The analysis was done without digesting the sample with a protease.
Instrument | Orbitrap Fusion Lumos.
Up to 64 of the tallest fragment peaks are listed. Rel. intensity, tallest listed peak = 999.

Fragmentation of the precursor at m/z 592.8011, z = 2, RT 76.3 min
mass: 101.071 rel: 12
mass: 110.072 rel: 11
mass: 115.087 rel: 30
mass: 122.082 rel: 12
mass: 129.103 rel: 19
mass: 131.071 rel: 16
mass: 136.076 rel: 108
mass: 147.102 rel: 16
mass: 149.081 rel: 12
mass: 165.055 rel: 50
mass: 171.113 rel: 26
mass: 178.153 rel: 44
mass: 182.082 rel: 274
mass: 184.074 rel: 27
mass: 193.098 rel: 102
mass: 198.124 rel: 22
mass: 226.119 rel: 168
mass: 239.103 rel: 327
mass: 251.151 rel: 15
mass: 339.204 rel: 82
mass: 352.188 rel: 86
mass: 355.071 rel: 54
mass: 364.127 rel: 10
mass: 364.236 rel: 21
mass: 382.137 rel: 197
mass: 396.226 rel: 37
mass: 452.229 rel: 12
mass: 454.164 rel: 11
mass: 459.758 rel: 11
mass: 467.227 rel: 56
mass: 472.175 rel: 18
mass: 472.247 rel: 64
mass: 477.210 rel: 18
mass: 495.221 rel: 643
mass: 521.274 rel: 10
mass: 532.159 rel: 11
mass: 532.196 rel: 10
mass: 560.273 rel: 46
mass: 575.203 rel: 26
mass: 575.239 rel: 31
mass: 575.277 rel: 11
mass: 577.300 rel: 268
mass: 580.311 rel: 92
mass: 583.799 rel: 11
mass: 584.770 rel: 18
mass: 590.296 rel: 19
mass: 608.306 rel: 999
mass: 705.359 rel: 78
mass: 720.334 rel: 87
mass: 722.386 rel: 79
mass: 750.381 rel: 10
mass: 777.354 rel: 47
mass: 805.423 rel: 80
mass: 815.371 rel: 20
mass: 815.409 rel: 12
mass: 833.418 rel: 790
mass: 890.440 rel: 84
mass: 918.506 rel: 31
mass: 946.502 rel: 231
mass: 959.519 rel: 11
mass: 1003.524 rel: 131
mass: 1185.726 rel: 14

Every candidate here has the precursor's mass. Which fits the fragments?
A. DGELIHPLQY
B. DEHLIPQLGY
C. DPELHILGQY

DEHLIPQLGY, candidate B.

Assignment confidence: 99%
What each peak is: 101.071 -> imm. Q, 110.072 -> imm. H, 136.076 -> imm. Y, 171.113 -> int(LG), 182.082 -> y1, 198.124 -> int(PQ-CO), 226.119 -> int(PQ), 239.103 -> y2, 251.151 -> int(HL), 339.204 -> int(IPQ), 352.188 -> y3, 364.127 -> b3-H2O, 364.236 -> int(HLI), 382.137 -> b3, 396.226 -> int(PQLG), 467.227 -> a4, 477.210 -> b4-H2O, 495.221 -> b4, 560.273 -> y5-NH3, 577.300 -> y5, 580.311 -> a5, 583.799 -> precursor-H2O^2, 590.296 -> b5-H2O, 608.306 -> b5, 705.359 -> b6, 805.423 -> a7, 815.409 -> b7-H2O, 833.418 -> b7, 918.506 -> a8, 946.502 -> b8, 1003.524 -> b9